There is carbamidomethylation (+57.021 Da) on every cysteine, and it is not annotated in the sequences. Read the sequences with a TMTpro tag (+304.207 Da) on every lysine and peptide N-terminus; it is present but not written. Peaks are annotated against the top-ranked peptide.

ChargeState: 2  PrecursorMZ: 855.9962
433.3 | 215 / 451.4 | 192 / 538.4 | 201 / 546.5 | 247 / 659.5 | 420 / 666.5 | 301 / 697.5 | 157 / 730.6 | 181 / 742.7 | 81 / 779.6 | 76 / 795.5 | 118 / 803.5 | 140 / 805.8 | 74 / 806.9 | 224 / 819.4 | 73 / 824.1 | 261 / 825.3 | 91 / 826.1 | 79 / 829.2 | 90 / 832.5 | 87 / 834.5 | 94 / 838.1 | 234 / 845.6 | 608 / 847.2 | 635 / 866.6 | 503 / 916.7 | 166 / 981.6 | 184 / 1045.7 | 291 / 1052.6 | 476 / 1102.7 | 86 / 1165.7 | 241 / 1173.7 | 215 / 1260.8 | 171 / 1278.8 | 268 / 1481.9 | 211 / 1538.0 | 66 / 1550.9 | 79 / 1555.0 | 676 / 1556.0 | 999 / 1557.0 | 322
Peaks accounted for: 433.3 [b1]; 451.4 [y1]; 538.4 [y2]; 546.5 [b2]; 659.5 [b3]; 666.5 [y4]; 730.6 [b4]; 795.5 [y5]; 845.6 [b5]; 847.2 [parent-H2O²⁺]; 866.6 [y6]; 916.7 [b6]; 981.6 [y7]; 1045.7 [b7]; 1052.6 [y8]; 1102.7 [b8]; 1165.7 [y9]; 1173.7 [b9]; 1260.8 [b10]; 1278.8 [y10]
ID: QLIADAEGASK 99%
Protein match: Arginine biosynthesis bifunctional protein ArgJ (argJ, A0A5P2D9A4); Protein positions: 254-264; Precursor neutral mass: 1709.978 Da; Residues whose order the peaks leave open: none

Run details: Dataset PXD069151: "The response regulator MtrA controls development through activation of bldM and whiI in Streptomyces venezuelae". The sample analysed here came from Streptomyces venezuelae. Experimental condition: strain: NRRL B-65442; material: mycelium from agar colonies; time: 5 days; mixed channels: wild type and mtrA deletion, each on MYM agar and R2YE agar; genome: NZ_CP018074.1. The sample was digested using trypsin. Fragmentation: CID; instrument: Orbitrap Eclipse. Expect fragment mass errors of up to 0.5 m/z.